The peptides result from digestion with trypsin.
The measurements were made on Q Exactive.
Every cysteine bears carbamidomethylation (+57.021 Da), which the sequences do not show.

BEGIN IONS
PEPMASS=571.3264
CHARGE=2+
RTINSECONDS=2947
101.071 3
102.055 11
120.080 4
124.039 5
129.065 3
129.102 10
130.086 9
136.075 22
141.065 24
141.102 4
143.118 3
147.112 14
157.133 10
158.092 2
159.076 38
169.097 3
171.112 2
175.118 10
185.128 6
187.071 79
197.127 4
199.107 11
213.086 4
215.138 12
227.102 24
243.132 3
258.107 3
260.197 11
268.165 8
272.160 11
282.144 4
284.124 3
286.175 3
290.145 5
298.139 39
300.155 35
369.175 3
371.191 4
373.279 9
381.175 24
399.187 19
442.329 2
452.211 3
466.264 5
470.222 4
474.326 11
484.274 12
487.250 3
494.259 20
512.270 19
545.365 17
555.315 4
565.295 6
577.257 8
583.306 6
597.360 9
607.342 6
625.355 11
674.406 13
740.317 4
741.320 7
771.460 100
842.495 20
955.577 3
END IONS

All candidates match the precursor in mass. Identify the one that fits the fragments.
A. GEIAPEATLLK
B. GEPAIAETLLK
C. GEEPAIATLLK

Candidate A, GEIAPEATLLK. Matched b and y ions per candidate: 12 for A, 8 for B and 7 for C.

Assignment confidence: 99%
What each peak is:
- 102.055: immonium E
- 129.102: y1-18
- 130.086: y1-17
- 141.102: int(AP-28)
- 147.112: y1
- 157.133: int(IA-28)
- 159.076: a2
- 169.097: int(AP)
- 185.128: int(IA)
- 187.071: b2
- 197.127: int(TL-18)
- 199.107: int(PE-28)
- 215.138: int(TL)
- 227.102: int(PE)
- 243.132: int(EI)
- 260.197: y2
- 268.165: int(ATL-18)
- 272.160: a3
- 282.144: b3-18
- 286.175: int(ATL)
- 298.139: int(APE)
- 300.155: b3
- 369.175: int(APEA)
- 371.191: b4
- 373.279: y3
- 399.187: int(PEAT)
- 474.326: y4
- 512.270: int(PEATL)
- 545.365: y5
- 625.355: int(PEATLL)
- 674.406: y6
- 771.460: y7
- 842.495: y8
- 955.577: y9